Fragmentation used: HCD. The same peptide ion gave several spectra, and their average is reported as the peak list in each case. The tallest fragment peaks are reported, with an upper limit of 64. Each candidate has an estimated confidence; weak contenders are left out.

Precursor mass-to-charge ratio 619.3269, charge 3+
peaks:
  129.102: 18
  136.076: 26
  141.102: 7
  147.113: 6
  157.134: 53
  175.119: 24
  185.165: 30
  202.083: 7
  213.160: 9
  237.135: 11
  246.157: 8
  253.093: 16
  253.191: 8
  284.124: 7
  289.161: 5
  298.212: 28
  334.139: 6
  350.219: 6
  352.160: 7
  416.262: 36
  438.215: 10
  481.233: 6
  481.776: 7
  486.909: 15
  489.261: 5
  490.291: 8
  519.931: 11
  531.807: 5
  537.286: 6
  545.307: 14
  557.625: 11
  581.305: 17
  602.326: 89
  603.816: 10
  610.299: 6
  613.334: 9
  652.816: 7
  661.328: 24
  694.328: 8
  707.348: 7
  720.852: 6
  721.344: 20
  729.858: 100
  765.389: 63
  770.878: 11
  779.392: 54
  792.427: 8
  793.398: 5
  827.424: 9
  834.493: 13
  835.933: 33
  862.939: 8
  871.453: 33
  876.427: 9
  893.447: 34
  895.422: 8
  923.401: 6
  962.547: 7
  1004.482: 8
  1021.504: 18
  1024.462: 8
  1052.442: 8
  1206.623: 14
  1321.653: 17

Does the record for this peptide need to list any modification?
Affirmative: carboxymethylation on K7.

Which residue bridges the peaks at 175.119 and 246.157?
They sit 71.038 apart, and that matches alanine (A) (residue mass 71.037).

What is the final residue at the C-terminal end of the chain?
R, that is, arginine.

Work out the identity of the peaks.
ion	m/z
y1 +R	175.119
y2 +A	246.157
y4 +GL	416.262
y5 +E	545.307
y6 +G	602.326
y7 +Y	765.389
y8 +Q	893.447
y9 +Q	1021.504
b3 +IAI	298.212
y8-NH3	876.427
y9-NH3	1004.482
y11-H2O²⁺	652.816
y12-H2O²⁺	721.344
y13-H2O²⁺	770.878
y14-H2O²⁺	827.424
y15-H2O²⁺	862.939
b9-H2O²⁺	537.286
a2	157.134
internal-IV-CO	185.165
internal-IV	213.160
internal-VH	237.135
internal-HD	253.093
internal-IVH	350.219
internal-VHD	352.160
immonium Y	136.076

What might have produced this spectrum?
IAIVHDK[Carboxymethyl]QQYGEGLAR
Match confidence: near certain, 99%

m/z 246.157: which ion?
Ion: y2. m/z: 246.157. Corresponds to the last 2 residues (AR), charge 1+.

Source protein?
Leu/Ile/Val-binding protein (livJ, P0AD96), residues 164 to 179.

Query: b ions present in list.
b3.